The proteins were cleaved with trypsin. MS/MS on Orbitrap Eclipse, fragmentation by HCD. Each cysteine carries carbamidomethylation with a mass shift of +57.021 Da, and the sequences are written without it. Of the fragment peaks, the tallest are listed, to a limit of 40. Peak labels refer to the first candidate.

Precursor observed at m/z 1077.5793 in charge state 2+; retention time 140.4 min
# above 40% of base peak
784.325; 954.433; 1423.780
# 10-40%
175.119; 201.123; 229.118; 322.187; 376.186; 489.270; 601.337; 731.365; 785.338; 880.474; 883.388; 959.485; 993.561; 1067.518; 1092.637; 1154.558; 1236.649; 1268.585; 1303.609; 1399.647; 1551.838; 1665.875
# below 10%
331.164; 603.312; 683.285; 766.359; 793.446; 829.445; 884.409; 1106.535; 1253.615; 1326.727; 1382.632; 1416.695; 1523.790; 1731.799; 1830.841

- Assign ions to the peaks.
  1423.78 -> y13, 376.19 -> b3, 229.12 -> b2, 201.12 -> a2, 993.56 -> y9, 1092.64 -> y10, 731.37 -> b6, 880.47 -> y8, 1665.88 -> y15, 489.27 -> b4, 1551.84 -> y14, 1326.73 -> y12, 603.31 -> b5, 793.45 -> y7

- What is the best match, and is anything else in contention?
  DLFLNQPYAVLSSFVLAEK (0.99)

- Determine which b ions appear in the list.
  b2, b3, b4, b5 and b6.